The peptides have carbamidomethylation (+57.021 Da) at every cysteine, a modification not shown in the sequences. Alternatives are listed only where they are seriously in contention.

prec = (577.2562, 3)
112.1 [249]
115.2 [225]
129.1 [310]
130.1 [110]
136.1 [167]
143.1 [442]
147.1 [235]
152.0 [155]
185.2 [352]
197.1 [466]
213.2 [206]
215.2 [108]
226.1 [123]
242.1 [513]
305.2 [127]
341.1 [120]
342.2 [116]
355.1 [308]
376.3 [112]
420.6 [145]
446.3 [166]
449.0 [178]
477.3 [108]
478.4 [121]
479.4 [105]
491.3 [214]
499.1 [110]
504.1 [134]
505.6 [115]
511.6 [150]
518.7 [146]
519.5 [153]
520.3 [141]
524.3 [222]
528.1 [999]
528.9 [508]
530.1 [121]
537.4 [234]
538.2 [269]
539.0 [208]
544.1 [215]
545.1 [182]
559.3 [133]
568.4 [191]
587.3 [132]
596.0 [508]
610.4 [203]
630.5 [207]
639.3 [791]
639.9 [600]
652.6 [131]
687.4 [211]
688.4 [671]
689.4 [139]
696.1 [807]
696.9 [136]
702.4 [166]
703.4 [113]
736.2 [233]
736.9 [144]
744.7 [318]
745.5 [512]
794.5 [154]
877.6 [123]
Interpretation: AAVLSDS(ph)EDEEKASAK, firm
Formula: C67H113N18O33P | Theoretical neutral mass: 1728.7455 Da | Precursor error: +0.7 ppm | Cleavages seen: 8 of 15 | Precursor neutral mass: 1728.747 Da | Residues whose order the peaks leave open: S5-D6, S7-E8, D9-K12, S14-A15
Assignments: 129.1 is y1-H2O; 143.1 is b2; 147.1 is y1; 242.1 is b3; 305.2 is y3; 355.1 is b4; 376.3 is y4; 504.1 is y9++ or y5; 587.3 is y10++; 596.0 is y11-H3PO4++; 639.3 is y12-H3PO4++; 688.4 is y12++; 696.1 is y13-H3PO4++; 744.7 is y13++; 794.5 is y14++; 877.6 is y8

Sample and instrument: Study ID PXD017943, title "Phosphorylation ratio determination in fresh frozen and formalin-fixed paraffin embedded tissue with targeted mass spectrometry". Sample from Homo sapiens. Sample conditions: material: fresh frozen brain tissue; clinical group: normal brain. Instrument = Orbitrap Fusion Lumos. Fragment masses are of low resolution, good to about 0.5 m/z.